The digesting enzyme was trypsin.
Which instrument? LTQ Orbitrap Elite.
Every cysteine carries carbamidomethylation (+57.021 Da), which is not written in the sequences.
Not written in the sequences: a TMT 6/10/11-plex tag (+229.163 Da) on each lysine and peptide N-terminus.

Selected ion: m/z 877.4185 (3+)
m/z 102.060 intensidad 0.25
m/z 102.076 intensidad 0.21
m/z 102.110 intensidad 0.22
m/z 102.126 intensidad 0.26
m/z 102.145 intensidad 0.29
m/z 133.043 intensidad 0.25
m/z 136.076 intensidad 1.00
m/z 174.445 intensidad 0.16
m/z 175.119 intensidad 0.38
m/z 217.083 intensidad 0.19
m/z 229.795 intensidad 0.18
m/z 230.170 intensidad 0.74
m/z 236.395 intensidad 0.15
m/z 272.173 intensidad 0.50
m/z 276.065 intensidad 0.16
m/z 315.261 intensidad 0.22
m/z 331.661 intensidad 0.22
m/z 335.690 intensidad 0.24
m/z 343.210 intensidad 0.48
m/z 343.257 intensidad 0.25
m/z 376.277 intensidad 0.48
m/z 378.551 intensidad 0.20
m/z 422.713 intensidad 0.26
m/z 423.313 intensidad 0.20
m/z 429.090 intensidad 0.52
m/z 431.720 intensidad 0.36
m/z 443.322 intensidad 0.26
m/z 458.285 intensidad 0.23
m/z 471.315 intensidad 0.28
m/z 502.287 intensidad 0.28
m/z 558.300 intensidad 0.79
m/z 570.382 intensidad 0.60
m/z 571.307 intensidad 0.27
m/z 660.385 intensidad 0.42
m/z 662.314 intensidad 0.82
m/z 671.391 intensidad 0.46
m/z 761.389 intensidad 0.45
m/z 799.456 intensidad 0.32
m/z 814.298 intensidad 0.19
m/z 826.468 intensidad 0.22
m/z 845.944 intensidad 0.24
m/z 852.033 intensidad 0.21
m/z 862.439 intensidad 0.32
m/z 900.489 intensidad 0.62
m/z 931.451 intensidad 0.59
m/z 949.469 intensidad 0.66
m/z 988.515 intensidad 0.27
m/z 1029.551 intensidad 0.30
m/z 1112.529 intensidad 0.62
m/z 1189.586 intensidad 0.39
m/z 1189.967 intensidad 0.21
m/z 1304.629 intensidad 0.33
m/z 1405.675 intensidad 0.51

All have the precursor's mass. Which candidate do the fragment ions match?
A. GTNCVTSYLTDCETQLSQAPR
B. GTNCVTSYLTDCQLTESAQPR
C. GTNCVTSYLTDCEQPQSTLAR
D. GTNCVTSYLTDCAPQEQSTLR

The answer is A, GTNCVTSYLTDCETQLSQAPR. A count of matched b and y ions gives 15 for A, 11 for B, 10 for C and 9 for D.

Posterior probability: 99%
Peak annotations: 136.076 [Y immonium], 662.314 [b4], 558.300 [y5], 230.170 [tag ion], 949.469 [b7], 900.489 [y8], 1112.529 [b8], 931.451 [b7-H2O], 1405.675 [y12], 272.173 [y2], 343.210 [y3], 671.391 [y6], 761.389 [b5], 1189.586 [y10], 175.119 [y1], 799.456 [y7], 862.439 [b6], 1029.551 [y9], 502.287 [b3], 133.043 [C(cam) immonium], 217.083 [internal-TD], 276.065 [internal-DC]